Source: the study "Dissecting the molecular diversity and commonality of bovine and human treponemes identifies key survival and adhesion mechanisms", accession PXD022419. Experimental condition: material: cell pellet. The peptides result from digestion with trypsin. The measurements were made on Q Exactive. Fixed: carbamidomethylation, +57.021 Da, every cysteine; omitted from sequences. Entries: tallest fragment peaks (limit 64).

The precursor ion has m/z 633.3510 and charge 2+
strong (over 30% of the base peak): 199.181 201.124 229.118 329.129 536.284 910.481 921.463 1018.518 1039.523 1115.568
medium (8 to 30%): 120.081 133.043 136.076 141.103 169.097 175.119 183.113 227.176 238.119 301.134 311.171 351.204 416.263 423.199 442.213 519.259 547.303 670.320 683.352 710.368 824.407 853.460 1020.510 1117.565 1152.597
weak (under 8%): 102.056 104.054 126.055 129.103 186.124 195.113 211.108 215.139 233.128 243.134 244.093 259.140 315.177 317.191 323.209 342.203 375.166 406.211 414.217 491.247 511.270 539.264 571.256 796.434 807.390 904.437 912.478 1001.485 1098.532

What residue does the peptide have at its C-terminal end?
The residue is arginine (R).

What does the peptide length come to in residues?
The peptide has 11 residues.

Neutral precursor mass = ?
The m/z less the proton mass (1.00728), all multiplied by 2, is 1264.687 Da.

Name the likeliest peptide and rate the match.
{"LLEGGLFPYTR": "99%"}

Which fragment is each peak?
175.119 y(1), 536.284 y(4), 683.352 y(5), 796.434 y(6), 853.460 y(7), 910.481 y(8), 1039.523 y(9), 1152.597 y(10), 227.176 b(2), 259.140 y(2)-NH3, 519.259 y(4)-NH3, 199.181 a(2), 244.093 EGG internal, 102.056 Imm-E, 120.081 Imm-F, 136.076 Imm-Y